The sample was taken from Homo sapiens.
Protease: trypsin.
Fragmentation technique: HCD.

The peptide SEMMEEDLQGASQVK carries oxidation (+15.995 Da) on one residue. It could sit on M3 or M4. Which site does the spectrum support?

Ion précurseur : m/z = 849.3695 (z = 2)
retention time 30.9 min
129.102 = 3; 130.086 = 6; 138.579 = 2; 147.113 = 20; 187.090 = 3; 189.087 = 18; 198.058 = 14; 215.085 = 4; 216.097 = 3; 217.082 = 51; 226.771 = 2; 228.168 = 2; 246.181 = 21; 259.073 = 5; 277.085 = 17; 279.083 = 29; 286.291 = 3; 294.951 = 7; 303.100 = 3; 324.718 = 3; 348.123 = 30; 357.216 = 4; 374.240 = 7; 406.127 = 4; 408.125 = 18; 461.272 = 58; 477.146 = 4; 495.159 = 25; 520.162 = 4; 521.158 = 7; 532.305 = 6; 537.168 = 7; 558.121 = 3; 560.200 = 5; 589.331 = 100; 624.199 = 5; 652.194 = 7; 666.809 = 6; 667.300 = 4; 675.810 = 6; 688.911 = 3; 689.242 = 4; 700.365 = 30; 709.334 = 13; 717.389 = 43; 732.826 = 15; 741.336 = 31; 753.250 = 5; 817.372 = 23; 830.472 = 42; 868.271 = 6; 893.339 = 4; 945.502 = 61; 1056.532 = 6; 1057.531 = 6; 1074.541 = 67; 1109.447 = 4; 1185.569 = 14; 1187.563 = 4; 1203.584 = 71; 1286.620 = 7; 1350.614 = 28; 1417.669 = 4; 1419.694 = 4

Modification site M4, peptide SEMM[+15.9949]EEDLQGASQVK. Modification at M4 explains b3 at 348.123, y12^2+ at 675.810 and y12 at 1350.614; modification at M3 does not.

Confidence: confident
Assigned peaks:
- 129.10: y1-18
- 130.09: y1-17
- 147.11: y1
- 189.09: a2
- 216.10: int. SQ
- 217.08: b2
- 228.17: y2-18
- 246.18: y2
- 259.07: int. M[+15.9949]E-18
- 277.09: int. M[+15.9949]E
- 279.08: int. MM[+15.9949]
- 348.12: b3
- 357.22: y3-17
- 374.24: y3
- 406.13: int. M[+15.9949]EE
- 408.13: int. EMM[+15.9949]
- 461.27: y4
- 477.15: b4-18
- 495.16: b4
- 521.16: int. M[+15.9949]EED
- 532.31: y5
- 537.17: int. EMM[+15.9949]E
- 560.20: b5-64
- 589.33: y6
- 624.20: b5
- 666.81: y12-18^2+
- 667.30: y12-17^2+
- 675.81: y12^2+
- 689.24: b6-64
- 700.37: y7-17
- 709.33: y13-64^2+
- 717.39: y7
- 732.83: y13-17^2+
- 741.34: y13^2+
- 753.25: b6
- 817.37: p-64^2+
- 830.47: y8
- 868.27: b7
- 945.50: y9
- 1056.53: y10-18
- 1057.53: y10-18 M+1
- 1074.54: y10
- 1185.57: y11-18
- 1203.58: y11
- 1286.62: y12-64
- 1350.61: y12
- 1417.67: y13-64